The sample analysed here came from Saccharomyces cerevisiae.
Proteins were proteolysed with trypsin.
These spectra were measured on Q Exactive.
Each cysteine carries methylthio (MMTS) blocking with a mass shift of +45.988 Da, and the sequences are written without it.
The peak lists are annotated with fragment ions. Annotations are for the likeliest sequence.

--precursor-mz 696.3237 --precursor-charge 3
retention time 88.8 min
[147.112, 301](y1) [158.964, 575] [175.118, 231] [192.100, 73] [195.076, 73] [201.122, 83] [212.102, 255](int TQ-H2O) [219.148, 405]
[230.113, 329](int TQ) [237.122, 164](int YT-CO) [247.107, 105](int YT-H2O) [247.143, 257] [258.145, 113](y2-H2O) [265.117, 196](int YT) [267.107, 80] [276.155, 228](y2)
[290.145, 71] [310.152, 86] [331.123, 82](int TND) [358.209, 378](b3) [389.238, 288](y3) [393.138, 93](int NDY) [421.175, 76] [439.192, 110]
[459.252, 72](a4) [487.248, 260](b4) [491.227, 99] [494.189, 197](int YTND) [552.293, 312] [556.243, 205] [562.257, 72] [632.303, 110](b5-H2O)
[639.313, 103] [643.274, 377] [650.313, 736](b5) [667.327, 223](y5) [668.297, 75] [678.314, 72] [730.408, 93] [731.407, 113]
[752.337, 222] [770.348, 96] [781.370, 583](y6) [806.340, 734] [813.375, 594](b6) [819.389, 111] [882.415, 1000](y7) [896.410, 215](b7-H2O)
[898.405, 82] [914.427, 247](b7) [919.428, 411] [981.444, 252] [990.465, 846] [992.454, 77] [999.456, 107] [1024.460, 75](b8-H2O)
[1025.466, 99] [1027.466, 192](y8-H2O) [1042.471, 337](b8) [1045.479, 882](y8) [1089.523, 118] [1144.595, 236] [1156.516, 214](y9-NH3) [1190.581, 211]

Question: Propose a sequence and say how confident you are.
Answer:
1. KTQEYYTQYTNDYLEK [99%]

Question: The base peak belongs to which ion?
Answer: Assignment for m/z 882.415: y7, i.e. the last 7 residues (TNDYLEK), charge 1+.

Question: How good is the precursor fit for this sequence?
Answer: Using the theoretical m/z of 696.3250, one obtains an error of -1.8 ppm.

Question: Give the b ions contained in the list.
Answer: b3, b4, b5, b6, b7 and b8.

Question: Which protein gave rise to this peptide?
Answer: Cell division control protein 53 (CDC53, Q12018), residues 231 to 246.